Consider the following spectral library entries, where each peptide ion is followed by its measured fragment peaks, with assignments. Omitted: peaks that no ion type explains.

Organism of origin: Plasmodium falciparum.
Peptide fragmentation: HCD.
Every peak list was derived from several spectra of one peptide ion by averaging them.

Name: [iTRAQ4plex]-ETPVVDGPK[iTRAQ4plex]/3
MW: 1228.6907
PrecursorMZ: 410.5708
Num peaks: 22
145.108 14 intact tag
155.082 5 int GP
187.108 5 int VD-CO
194.638 40 y2^2+
215.103 12 int VD
223.149 4 y3^2+
246.158 7 a1
274.153 22 b1
291.216 84 y1
357.189 7 b2-H2O
375.201 100 b2
388.269 55 y2
427.279 5 y3-H2O
445.290 83 y3
454.243 6 b3-H2O
472.253 7 b3
542.306 29 y4-H2O
543.328 29 a4
560.317 28 y4
571.322 90 b4
641.375 13 y5-H2O
659.385 5 y5
ID confidence: 99%

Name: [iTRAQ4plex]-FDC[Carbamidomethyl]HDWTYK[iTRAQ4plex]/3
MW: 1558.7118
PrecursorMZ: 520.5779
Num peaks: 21
110.072 64 immonium H
136.076 16 immonium Y
145.109 25 intact tag
159.092 33 immonium W
253.094 8 int HD
291.216 100 y1
292.180 5 b1
298.098 7 int C[Carbamidomethyl]H
352.652 14 b4^2+
407.207 33 b2
410.166 40 b5^2+
413.125 6 int DC[Carbamidomethyl]H
454.280 64 y2
488.247 5 y6-H2O^2+
537.318 4 y3-H2O
539.243 12 a3
555.328 49 y3
567.238 18 b3
741.409 16 y4
819.326 13 b5
856.435 7 y5
ID confidence: 99%

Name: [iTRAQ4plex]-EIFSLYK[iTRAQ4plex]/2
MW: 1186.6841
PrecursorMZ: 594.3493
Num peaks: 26
136.076 19 immonium Y
145.109 64 intact tag
173.129 4 int SL-CO
201.124 4 int SL
217.097 4 int FS-H2O
235.108 4 int FS
246.157 43 a1
261.160 4 int IF
274.152 96 b1
291.215 100 y1
330.182 9 int IFS-H2O
348.193 8 int IFS
359.241 9 a2
387.237 38 b2
454.279 79 y2
506.310 11 a3
534.306 19 b3
567.364 25 y3
585.347 9 parent-H2O^2+
603.327 20 b4-H2O
621.338 13 b4
654.396 47 y4
716.411 9 b5-H2O
734.423 3 b5
801.464 39 y5
914.549 21 y6
ID confidence: 99%

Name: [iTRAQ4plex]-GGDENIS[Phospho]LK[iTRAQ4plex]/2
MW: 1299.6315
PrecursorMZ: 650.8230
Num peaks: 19
145.108 2 intact tag
174.134 1 a1
202.129 2 b1
259.151 2 b2
291.214 12 y1
374.178 22 b3
404.298 5 y2
473.319 6 y3-H3PO4
503.221 5 b4
586.403 5 y4-H3PO4
589.271 1 a5
601.833 100 parent-H3PO4^2+
617.263 10 b5
700.447 5 y5-H3PO4
730.348 2 b6
799.368 3 b7-H3PO4
829.487 7 y6-H3PO4
912.449 2 b8-H3PO4
1001.541 2 y8-H3PO4
ID confidence: 99%